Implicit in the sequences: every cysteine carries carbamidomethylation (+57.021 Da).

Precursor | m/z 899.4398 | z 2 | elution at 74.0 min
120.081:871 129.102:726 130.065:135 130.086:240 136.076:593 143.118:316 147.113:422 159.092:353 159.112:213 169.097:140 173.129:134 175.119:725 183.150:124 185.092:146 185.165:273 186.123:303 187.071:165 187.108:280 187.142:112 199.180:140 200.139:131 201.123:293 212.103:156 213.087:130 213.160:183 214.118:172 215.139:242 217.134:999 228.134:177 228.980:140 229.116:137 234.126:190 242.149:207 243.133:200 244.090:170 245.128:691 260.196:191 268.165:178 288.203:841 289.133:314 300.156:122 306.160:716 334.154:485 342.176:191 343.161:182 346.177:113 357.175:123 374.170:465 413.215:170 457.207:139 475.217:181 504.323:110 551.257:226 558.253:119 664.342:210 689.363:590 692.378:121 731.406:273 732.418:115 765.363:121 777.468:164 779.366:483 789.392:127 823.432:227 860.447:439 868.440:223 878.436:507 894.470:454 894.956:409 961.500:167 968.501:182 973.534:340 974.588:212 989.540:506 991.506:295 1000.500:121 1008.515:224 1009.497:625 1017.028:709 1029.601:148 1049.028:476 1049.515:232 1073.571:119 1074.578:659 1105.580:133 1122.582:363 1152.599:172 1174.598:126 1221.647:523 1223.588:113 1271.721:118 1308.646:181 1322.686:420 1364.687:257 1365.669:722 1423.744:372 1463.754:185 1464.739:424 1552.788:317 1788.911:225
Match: WFVGGELN(deam)ASYLAVDR, probability 99%
Mods: deamidation on N8
Formula: C83H120N20O25
Calculated mass: 1796.8733 Da
Intensity explained: 25%
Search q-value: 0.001
Fragment assignments:
- Imm-F, 120.08
- Imm-Y, 136.08
- Imm-W, 159.09
- y1, 175.12
- VGG internal, 214.12
- GEL internal, 300.16
- a2, 306.16
- b2, 334.15
- VGGE internal, 343.16
- GGEL internal, 357.18
- b7, 789.39
- y7, 823.43
- y8, 894.47
- y9, 1009.50
- y10, 1122.58
- y12, 1308.65
- y13, 1365.67
- y14, 1464.74

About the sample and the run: Experimental condition: organism: Metallosphaera javensis and Candidatus Micrarchaeota ARM-1; material: whole cells; treatment: co-culture with symbiont ARM-1. Protease used: trypsin. Peptides were fragmented with HCD and the spectra were recorded on Orbitrap Exploris 480.